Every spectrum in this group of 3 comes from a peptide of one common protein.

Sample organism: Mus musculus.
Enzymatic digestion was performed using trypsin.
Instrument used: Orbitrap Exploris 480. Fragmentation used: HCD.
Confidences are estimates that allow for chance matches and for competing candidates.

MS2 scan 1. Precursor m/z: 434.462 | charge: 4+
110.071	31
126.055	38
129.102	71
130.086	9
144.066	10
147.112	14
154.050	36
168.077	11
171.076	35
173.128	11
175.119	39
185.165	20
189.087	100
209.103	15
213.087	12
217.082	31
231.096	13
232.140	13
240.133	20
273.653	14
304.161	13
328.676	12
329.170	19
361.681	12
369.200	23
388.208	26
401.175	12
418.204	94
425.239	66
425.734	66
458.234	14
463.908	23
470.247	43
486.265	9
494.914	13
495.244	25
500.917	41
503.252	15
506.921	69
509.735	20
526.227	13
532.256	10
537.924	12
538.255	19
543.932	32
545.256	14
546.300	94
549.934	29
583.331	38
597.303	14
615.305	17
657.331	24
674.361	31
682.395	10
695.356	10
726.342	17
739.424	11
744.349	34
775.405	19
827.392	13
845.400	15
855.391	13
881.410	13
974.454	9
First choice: SEEERVTETQKNER
Confidence: very high
Fragment matches: 175.119 [y1]; 304.161 [y2]; 418.204 [y3]; 546.300 [y4]; 273.653 [y4++]; 674.361 [y5]; 775.405 [y6]; 388.208 [y6++]; 503.252 [y8++]; 695.356 [y11++]; 463.908 [y11+++]; 506.921 [y12+++]; 549.934 [y13+++]; 217.082 [b2]; 401.175 [y3-NH3]; 657.331 [y5-NH3]; 328.676 [y5-H2O++]; 329.170 [y5-NH3++]; 189.087 [a2]; 213.087 [internal-TE-H2O]; 231.096 [internal-TE]; 486.265 [internal-ERVT]
Likely interfering peptide: QGVLTHGR, 2+, precursor 434.24. Ions: 232.140 [y2]; 369.200 [y3]; 470.247 [y4]; 583.331 [y5]; 682.395 [y6]; 739.424 [y7]

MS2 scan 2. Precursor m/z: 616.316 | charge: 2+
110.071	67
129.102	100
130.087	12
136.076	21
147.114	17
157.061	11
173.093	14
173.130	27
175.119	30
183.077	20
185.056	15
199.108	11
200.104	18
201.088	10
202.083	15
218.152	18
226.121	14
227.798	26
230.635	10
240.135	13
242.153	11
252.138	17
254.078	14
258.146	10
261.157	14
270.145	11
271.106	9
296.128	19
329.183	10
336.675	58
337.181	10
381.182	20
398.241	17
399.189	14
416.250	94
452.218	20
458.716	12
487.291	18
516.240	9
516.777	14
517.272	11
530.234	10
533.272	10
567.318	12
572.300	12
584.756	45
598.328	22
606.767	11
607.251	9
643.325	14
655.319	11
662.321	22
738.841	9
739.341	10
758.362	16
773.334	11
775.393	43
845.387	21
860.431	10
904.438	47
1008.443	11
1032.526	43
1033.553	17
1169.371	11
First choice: AQKELEEQTR
Confidence: very high
Fragment matches: 175.119 [y1]; 533.272 [y4]; 662.321 [y5]; 775.393 [y6]; 904.438 [y7]; 1032.526 [y8]; 516.777 [y8++]; 200.104 [b2]; 516.240 [y4-NH3]; 758.362 [y6-NH3]; 183.077 [b2-NH3]

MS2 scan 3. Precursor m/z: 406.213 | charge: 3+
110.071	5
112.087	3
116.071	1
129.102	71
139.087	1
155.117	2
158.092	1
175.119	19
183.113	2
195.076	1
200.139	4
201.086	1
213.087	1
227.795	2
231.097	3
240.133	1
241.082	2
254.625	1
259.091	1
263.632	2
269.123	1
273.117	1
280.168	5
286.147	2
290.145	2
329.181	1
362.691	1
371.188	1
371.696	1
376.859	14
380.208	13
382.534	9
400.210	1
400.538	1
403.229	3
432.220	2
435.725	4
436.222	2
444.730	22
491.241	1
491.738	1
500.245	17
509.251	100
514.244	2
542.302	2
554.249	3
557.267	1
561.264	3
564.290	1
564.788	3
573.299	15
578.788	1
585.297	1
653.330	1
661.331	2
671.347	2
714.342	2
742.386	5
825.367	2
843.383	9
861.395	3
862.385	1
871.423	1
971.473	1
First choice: AKEEAERLDR
Confidence: very high
Fragment matches: 175.119 [y1]; 290.145 [y2]; 403.229 [y3]; 280.168 [y4++]; 380.208 [y6++]; 444.730 [y7++]; 509.251 [y8++]; 573.299 [y9++]; 382.534 [y9+++]; 200.139 [b2]; 329.181 [b3]; 158.092 [y1-NH3]; 273.117 [y2-NH3]; 542.302 [y4-NH3]; 671.347 [y5-NH3]; 742.386 [y6-NH3]; 371.696 [y6-NH3++]; 871.423 [y7-NH3]; 435.725 [y7-H2O++]; 500.245 [y8-H2O++]; 564.290 [y9-H2O++]; 564.788 [y9-NH3++]; 183.113 [b2-NH3]; 400.210 [p-H2O+++]; 400.538 [p-NH3+++]; 201.086 [internal-EA]; 231.097 [internal-EE-CO]; 241.082 [internal-EE-H2O]; 259.091 [internal-EE]; 112.087 [imm(R-NH3)]

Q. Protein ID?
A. Radixin (Rdx, P26043).

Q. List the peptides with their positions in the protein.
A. AQKELEEQTR (361-370), AKEEAERLDR (382-391), SEEERVTETQKNER (510-523).

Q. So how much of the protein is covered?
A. 6% (34 of 583 residues).